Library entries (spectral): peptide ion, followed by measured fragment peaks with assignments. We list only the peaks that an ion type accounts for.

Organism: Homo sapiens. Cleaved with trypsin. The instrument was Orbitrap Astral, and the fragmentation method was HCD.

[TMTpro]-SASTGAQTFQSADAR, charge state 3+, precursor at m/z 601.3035
246.156 | 100 (y2)
708.382 | 54 (b5)
519.251 | 40 (y5)
779.419 | 36 (b6)
120.081 | 32 (imm. F)
647.310 | 30 (y6)
895.429 | 27 (y8)
794.379 | 25 (y7)
463.282 | 22 (b2)
550.317 | 21 (b3)
175.120 | 17 (y1)
392.245 | 14 (b1)
212.102 | 13 (internal QT-H2O)
651.366 | 12 (b4)
751.430 | 11 (a6)
690.373 | 11 (b5-H2O)
1023.482 | 9 (y9)
1008.539 | 9 (b8)
630.281 | 8 (y6-NH3)
532.305 | 8 (b3-H2O)
158.092 | 8 (y1-NH3)
229.130 | 7 (y2-NH3)
629.299 | 7 (y6-H2O)
435.286 | 6 (a2)
633.348 | 6 (b4-H2O)
595.308 | 6 (parent-H2O 3+)
907.480 | 6 (b7)
432.218 | 6 (y4)
1005.467 | 5 (y9-H2O)
200.104 | 5 (internal AQ)
230.113 | 4 (internal QT)
Confidence: confident

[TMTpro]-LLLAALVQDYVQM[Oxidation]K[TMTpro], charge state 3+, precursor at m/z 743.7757
786.537 | 100 (b5)
534.362 | 32 (y2-CH4SO)
899.637 | 29 (b6)
644.464 | 26 (b3)
418.299 | 26 (b1)
390.304 | 21 (a1)
715.501 | 19 (b4)
709.382 | 18 (y3-NH3)
503.384 | 17 (a2)
451.323 | 16 (y1)
407.154 | 14 (internal QDY)
1103.577 | 13 (y6)
305.215 | 9 (whole tag)
355.204 | 8 (y3-NH3 2+)
Confidence: confident

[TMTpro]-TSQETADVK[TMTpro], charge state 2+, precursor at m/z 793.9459
1037.506 | 100 (b7)
451.320 | 90 (y1)
550.389 | 60 (y2)
305.213 | 59 (whole tag)
750.393 | 55 (b4)
406.259 | 51 (b1)
922.477 | 48 (b6)
851.441 | 41 (b5)
1136.576 | 34 (b8)
665.414 | 26 (y3)
621.349 | 25 (b3)
837.497 | 21 (y5)
493.292 | 21 (b2)
784.944 | 21 (parent-H2O 2+)
736.449 | 20 (y4)
966.542 | 16 (y6)
1181.633 | 14 (y8)
593.354 | 11 (a3)
Confidence: confident

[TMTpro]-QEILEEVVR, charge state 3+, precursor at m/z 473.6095
562.313 | 100 (b2)
744.421 | 67 (y6)
631.339 | 58 (y5)
502.296 | 42 (y4)
433.275 | 25 (b1)
675.403 | 21 (b3)
372.175 | 14 (internal LEE)
274.191 | 10 (y2)
534.326 | 9 (a2)
373.260 | 8 (y3)
158.093 | 7 (y1-NH3)
788.483 | 7 (b4)
175.120 | 6 (y1)
257.159 | 6 (y2-NH3)
Confidence: confident